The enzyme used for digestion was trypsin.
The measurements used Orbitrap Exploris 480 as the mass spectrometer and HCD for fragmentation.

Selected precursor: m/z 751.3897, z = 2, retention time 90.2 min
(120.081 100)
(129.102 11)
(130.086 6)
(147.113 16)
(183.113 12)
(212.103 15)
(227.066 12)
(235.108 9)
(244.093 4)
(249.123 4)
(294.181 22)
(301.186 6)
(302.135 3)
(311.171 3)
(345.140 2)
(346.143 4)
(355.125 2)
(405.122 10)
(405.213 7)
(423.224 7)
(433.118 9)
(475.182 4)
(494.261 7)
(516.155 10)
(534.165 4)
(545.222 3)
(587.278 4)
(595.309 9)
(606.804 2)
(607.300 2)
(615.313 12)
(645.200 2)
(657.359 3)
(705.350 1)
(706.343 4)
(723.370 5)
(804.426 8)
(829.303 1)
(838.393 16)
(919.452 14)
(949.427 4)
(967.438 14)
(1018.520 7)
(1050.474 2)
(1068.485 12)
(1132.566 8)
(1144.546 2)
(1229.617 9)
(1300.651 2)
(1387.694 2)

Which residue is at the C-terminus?
Residue: lysine (K).

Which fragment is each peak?
- 147.113: y1
- 294.181: y2
- 423.224: y3
- 494.261: y4
- 249.123: b2
- 804.426: b7
- 129.102: y1-18
- 130.086: y1-17
- 405.213: y3-18
- 346.143: b3-17
- 120.081: immonium F

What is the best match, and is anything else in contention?
  TFNKLAEFGAEFK	90%
Likely also present: ISAPNVDFNLEGPK (2+), giving y3 301.186, y6 657.359, y8 919.452, y9 1018.520, y10 1132.566, y11 1229.617, y12 1300.651, y13 1387.694